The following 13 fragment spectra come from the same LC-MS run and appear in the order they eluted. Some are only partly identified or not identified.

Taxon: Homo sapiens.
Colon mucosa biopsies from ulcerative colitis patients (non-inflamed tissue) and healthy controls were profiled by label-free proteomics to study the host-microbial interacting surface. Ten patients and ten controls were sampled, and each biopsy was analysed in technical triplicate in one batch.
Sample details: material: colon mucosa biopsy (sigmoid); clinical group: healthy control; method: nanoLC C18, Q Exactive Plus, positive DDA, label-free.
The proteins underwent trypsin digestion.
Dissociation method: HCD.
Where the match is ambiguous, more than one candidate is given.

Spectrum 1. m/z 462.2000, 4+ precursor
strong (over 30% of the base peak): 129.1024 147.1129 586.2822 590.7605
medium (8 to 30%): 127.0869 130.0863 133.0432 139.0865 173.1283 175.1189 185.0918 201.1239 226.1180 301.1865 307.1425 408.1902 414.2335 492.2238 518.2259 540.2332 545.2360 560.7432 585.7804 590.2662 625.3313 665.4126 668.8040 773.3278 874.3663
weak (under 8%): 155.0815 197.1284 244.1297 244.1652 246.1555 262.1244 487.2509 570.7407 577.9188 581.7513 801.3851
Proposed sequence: DPC[Carbamidomethyl]HGVTC[Carbamidomethyl]RPQ[Deamidated]ETC[Carbamidomethyl]K
Match confidence: highly likely
Elemental formula: C72H116N24O27S3
Share of listed intensity explained: 45%
Protein match: IgGFc-binding protein (FCGBP, Q9Y6R7)
Fragment annotation:
  129.1024 y1-H2O
  590.7605 b10^2
  147.1129 y1
  130.0863 y1-NH3
  185.0918 a2
  668.8040 y11^2
  133.0432 imm C(cam)
  307.1425 y2
  540.2332 y8^2
  545.2360 y13^3
  408.1902 y3
  581.7513 b10-H2O^2

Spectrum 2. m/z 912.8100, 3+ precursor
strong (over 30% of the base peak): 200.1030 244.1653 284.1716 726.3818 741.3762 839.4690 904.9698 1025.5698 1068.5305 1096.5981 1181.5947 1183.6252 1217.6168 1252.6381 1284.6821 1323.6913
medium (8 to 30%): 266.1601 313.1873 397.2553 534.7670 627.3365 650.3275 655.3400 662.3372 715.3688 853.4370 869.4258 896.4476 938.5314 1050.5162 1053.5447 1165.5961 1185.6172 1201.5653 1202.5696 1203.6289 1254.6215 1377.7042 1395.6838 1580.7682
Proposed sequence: AQIQQFHSQIAAQTSASVLAEELHK isolated at M+1
Match confidence: highly likely
Elemental formula: C119H191N35O39
Share of listed intensity explained: 75%
Protein match: Kinectin (KTN1, Q86UP2)
Fragment annotation:
  200.1030 b2
  726.3818 y6
  1025.5698 y9
  1183.6252 y11
  1068.5305 b9
  1284.6821 y12
  1252.6381 b11
  839.4690 y7
  1323.6913 b12
  1181.5947 b10
  1096.5981 y10
  284.1716 y2
  1217.6168 b23-H2O^2
  1395.6838 y13-NH3
  655.3400 y5
  938.5314 y8
  1050.5162 b9-H2O
  313.1873 b3
  1203.6289 y22-NH3^2
  266.1601 y2-H2O
  397.2553 y3
  853.4370 b7
  534.7670 b9^2
  662.3372 b12^2

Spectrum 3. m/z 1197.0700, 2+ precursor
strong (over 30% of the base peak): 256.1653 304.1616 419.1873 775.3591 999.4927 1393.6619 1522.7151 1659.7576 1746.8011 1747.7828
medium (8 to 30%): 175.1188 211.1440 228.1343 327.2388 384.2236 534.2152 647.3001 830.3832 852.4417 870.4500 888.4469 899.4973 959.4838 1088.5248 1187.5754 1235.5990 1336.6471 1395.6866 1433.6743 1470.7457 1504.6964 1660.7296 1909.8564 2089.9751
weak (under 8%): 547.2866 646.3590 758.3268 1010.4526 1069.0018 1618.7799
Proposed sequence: VGVVQYSHEGTFEAIQLDDER isolated at M+1
Match confidence: highly likely
Elemental formula: C104H158N28O37
Share of listed intensity explained: 82%
Protein match: Collagen alpha-2(VI) chain (COL6A2, P12110)
Fragment annotation:
  304.1616 y2
  1393.6619 y12
  1746.8011 y15
  256.1653 b3
  1522.7151 y13
  775.3591 y6
  419.1873 y3
  1659.7576 y14
  999.4927 b9
  959.4838 y8
  175.1188 y1
  1235.5990 y10
  1909.8564 y16
  228.1343 internal VQ
  1187.5754 precursor-H2O^2
  1088.5248 y9
  888.4469 y7
  534.2152 y4
  1336.6471 y11
  1504.6964 b14
  647.3001 y5
  870.4500 b8
  830.3832 y14^2
  384.2236 internal GVVQ
  1433.6743 b13
  852.4417 b8-H2O
  1069.0018 y18^2
  1010.4526 y17-H2O^2
  646.3590 b6
  758.3268 y6-NH3

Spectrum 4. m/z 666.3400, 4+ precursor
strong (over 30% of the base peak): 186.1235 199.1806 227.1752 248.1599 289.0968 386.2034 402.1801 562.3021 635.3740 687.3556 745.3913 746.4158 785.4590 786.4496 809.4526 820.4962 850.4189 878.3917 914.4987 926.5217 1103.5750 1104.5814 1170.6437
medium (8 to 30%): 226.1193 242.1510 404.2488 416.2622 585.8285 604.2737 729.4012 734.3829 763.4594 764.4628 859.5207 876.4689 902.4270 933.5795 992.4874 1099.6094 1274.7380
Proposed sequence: SKEEAFDAIC[Carbamidomethyl]Q[Deamidated]LVAGKEPANVGVTK
Match confidence: more likely than not
Competing matches: SKEEAFDAIC[Carbamidomethyl]QLVAGKEPANVGVTK isolated at M+1 - less likely
Deamidation and a 13C precursor both add about 1 Da.
Protein match: Tubulin polymerization-promoting protein family member 3 (TPPP3, Q9BW30)
Fragment annotation for the leading candidate:
  785.4590 y8
  635.3740 y13^2
  878.3917 b8
  248.1599 y2
  914.4987 y9
  386.2034 internal AGKE
  1170.6437 y12
  404.2488 y4
  585.8285 y12^2
  1099.6094 y11

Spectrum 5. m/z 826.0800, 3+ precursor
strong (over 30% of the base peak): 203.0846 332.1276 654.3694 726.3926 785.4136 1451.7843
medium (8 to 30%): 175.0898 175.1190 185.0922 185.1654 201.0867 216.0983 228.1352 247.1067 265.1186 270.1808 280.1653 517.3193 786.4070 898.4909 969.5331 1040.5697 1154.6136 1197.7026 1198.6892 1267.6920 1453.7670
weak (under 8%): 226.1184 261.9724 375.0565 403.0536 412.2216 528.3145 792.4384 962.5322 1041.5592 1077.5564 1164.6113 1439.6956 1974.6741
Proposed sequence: MAEYTNSAGVPSLNAALMHTLQR isolated at M+1
Match confidence: highly likely
Elemental formula: C105H171N31O34S2
Share of listed intensity explained: 72%
Protein match: Golgi SNAP receptor complex member 1 (GOSR1, O95249)
Fragment annotation:
  1451.7843 y13
  726.3926 y13^2
  332.1276 b3
  785.4136 y6
  654.3694 y5
  203.0846 b2
  898.4909 y7
  175.0898 a2
  969.5331 y8
  175.1190 y1
  1154.6136 y10
  1040.5697 y9
  216.0983 internal TN
  265.1186 internal YT
  247.1067 internal YT-H2O
  228.1352 internal LN
  201.0867 internal AE
  185.0922 internal PS
  1267.6920 y11
  412.2216 internal PSLN

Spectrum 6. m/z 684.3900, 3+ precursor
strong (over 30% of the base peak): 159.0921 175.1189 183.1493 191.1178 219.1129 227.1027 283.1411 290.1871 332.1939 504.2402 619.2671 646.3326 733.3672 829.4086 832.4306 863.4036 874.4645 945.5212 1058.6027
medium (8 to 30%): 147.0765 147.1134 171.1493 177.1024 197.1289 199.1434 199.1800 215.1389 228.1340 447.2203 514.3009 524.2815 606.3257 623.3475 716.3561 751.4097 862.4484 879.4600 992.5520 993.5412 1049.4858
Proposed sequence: QLGPQVQQIILVSPMGVSR isolated at M+1
Match confidence: highly likely
Elemental formula: C90H156N26O26S
Share of listed intensity explained: 42%
Protein match: General vesicular transport factor p115 (USO1, O60763)
Fragment annotation:
  733.3672 y7
  945.5212 y9
  832.4306 y8
  646.3326 y6
  1058.6027 y10
  283.1411 internal GPQ
  175.1189 y1
  879.4600 b8
  524.2815 b5
  623.3475 b6
  992.5520 b9
  751.4097 b7
  606.3257 b6-NH3
  862.4484 b8-NH3

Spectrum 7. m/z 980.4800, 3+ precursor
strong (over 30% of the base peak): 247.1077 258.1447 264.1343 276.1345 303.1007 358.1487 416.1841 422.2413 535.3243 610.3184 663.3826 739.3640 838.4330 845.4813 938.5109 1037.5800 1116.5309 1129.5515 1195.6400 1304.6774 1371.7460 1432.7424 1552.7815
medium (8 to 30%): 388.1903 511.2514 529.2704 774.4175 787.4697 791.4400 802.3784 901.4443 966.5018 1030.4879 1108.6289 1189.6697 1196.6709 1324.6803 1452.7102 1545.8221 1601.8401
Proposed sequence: QYPPSTQVEVQNDGAESAVFQQLFQK isolated at M+1
Match confidence: highly likely
Elemental formula: C130H196N34O44
Share of listed intensity explained: 42%
Protein match: Villin-1 (VIL1, P09327)
Fragment annotation:
  938.5109 y7
  422.2413 y3
  1037.5800 y8
  1195.6400 y10
  535.3243 y4
  610.3184 internal PPSTQV
  1129.5515 b10
  663.3826 y5
  264.1343 a2
  258.1447 y2-NH3
  511.2514 internal PPSTQ
  1108.6289 y9
  1030.4879 b9
  774.4175 y6-NH3
  791.4400 y6
  901.4443 b8
  802.3784 b7
  1324.6803 y11

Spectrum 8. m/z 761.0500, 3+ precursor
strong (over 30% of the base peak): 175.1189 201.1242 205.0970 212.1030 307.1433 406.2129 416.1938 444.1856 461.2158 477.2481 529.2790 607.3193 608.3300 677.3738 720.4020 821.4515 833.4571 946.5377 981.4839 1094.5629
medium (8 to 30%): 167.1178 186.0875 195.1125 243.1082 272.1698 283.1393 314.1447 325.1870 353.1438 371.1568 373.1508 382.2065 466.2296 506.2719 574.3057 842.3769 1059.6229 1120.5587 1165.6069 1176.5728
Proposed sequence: EATSILEENQALC[Carbamidomethyl]TITSFPR isolated at M+1
Match confidence: highly likely
Elemental formula: C97H158N26O35S
Share of listed intensity explained: 34%
Protein match: Glutamate--cysteine ligase catalytic subunit (GCLC, P48506)
Fragment annotation:
  607.3193 y5
  981.4839 y8
  821.4515 y7
  1094.5629 y9
  720.4020 y6
  175.1189 y1
  314.1447 internal NQA
  1165.6069 y10
  272.1698 y2
  506.2719 y4
  574.3057 y10-H2O^2
  371.1568 b4-H2O

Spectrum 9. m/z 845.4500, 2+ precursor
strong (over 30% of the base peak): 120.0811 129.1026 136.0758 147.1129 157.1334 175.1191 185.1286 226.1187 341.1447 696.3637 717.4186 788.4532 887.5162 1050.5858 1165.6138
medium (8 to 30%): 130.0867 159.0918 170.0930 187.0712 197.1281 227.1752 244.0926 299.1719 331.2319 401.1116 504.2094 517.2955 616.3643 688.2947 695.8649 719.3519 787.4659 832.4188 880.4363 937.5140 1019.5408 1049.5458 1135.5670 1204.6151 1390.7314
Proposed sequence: ALNPQDYVATVADALK isolated at M+1
Match confidence: highly likely
Elemental formula: C75H121N19O25
Share of listed intensity explained: 65%
Protein match: Solute carrier family 12 member 9 (SLC12A9, Q9BXP2)
Fragment annotation:
  341.1447 internal PQD
  788.4532 y8
  1050.5858 y10
  1165.6138 y11
  129.1026 y1-H2O
  136.0758 imm Y
  185.1286 b2
  147.1129 y1
  157.1334 a2
  226.1187 internal PQ
  717.4186 y7
  887.5162 y9
  696.3637 y13^2+i
  1390.7314 y13
  130.0867 y1-NH3
  244.0926 internal QD
  695.8649 y13^2
  504.2094 internal PQDY
  517.2955 y5
  299.1719 b3
  616.3643 y6
  187.0712 internal AD
  331.2319 y3

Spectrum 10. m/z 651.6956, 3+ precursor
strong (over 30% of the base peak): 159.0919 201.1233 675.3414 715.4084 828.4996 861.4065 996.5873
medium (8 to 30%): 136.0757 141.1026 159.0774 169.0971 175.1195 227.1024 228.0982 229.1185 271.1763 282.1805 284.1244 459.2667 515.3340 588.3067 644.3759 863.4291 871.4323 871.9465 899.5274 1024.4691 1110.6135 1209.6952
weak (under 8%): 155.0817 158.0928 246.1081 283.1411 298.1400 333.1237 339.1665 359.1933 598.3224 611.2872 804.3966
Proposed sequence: DISSALRVN[Deamidated]PALAELNLR
Match confidence: more likely than not
Competing matches: DISSALR[Deamidated]VNPALAELNLR - less likely; DISSALRVNPALAELNLR isolated at M+1 - less likely
Protein match: Ribonuclease inhibitor (RNH1, P13489)
Fragment annotation for the leading candidate:
  201.1233 a2
  828.4996 y7
  715.4084 y6
  996.5873 y9
  175.1195 y1
  515.3340 y4
  229.1185 b2
  644.3759 y5
  284.1244 internal N[Deamidated]PA
  228.0982 internal SSA-H2O
  169.0971 internal PA
  271.1763 y2-NH3
  141.1026 internal PA-CO
  899.5274 y8
  159.0774 internal SA
  282.1805 internal PAL
  246.1081 internal SSA
  298.1400 b3-H2O
  158.0928 y1-NH3
  359.1933 internal ISSA

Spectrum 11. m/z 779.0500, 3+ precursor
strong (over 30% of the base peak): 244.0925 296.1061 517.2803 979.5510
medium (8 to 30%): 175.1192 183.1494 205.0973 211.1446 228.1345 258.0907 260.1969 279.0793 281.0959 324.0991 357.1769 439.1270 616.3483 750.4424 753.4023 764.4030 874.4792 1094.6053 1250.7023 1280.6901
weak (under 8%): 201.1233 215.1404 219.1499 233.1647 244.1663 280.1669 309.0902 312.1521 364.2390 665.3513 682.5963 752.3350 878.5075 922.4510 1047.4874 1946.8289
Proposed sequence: C[Carbamidomethyl]YDQLFVQWDLLHVPC[Carbamidomethyl]LK isolated at M+1
Match confidence: more likely than not
Competing matches: C[Carbamidomethyl]YDQLFVQ[Deamidated]WDLLHVPC[Carbamidomethyl]LK - less likely; C[Carbamidomethyl]YDQ[Deamidated]LFVQWDLLHVPC[Carbamidomethyl]LK - less likely
Protein match: Mannose-P-dolichol utilization defect 1 protein (MPDU1, O75352)
Fragment annotation for the leading candidate:
  296.1061 a2
  517.2803 y4
  244.0925 internal DQ
  439.1270 b3
  753.4023 y6
  616.3483 y5
  357.1769 internal DQL
  1094.6053 y9
  1280.6901 y10
  228.1345 internal VQ
  324.0991 b2
  260.1969 y2
  258.0907 internal PC[Carbamidomethyl]

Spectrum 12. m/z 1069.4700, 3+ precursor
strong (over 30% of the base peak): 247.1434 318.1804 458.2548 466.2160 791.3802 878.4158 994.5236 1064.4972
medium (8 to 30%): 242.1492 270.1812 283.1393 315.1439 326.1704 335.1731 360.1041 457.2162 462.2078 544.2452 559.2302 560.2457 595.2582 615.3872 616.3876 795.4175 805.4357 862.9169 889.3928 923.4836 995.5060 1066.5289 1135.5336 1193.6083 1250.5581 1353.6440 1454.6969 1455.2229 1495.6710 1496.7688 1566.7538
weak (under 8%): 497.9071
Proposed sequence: VFAWGMGTN[Deamidated]YQLGTGQDEDAWSPVEMMGK
Match confidence: less likely
Competing matches: VFAWGMGTNYQLGTGQ[Deamidated]DEDAWSPVEMMGK - less likely; VFAWGMGTNYQ[Deamidated]LGTGQDEDAWSPVEMMGK - less likely; VFAWGMGTNYQLGTGQDEDAWSPVEMMGK isolated at M+1 - less likely
Protein match: Regulator of chromosome condensation (RCC1, P18754)
Fragment annotation for the leading candidate:
  878.4158 y8
  791.3802 y7
  247.1434 b2
  1064.4972 y9
  466.2160 y4
  318.1804 b3
  1135.5336 y10
  326.1704 internal PVE
  335.1731 y3
  1250.5581 y11
  242.1492 internal QL
  595.2582 y5
  315.1439 internal AWG
  360.1041 internal DED

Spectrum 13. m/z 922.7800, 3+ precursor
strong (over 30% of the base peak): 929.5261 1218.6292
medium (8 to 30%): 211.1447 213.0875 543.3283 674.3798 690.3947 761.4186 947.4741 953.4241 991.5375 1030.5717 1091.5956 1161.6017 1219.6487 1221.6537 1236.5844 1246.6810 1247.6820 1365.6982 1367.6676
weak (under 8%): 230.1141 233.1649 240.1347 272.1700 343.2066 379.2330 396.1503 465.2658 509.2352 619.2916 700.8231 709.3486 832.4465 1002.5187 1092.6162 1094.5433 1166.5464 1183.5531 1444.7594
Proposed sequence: EEHLSIEDFTQAFGMTPAAFSALPR isolated at M+1
Match confidence: highly likely
Elemental formula: C124H185N31O39S
Share of listed intensity explained: 56%
Protein match: Villin-1 (VIL1, P09327)
Fragment annotation:
  929.5261 y9
  1218.6292 y12
  1030.5717 y10
  1365.6982 y13
  761.4186 y7
  953.4241 b8
  211.1447 internal LP
  690.3947 y6
  543.3283 y5
  1161.6017 y11
  509.2352 b4
  272.1700 y2
  709.3486 b6
  465.2658 y9^2
  396.1503 b3
  230.1141 internal TQ
  700.8231 b12^2
  240.1347 internal PAA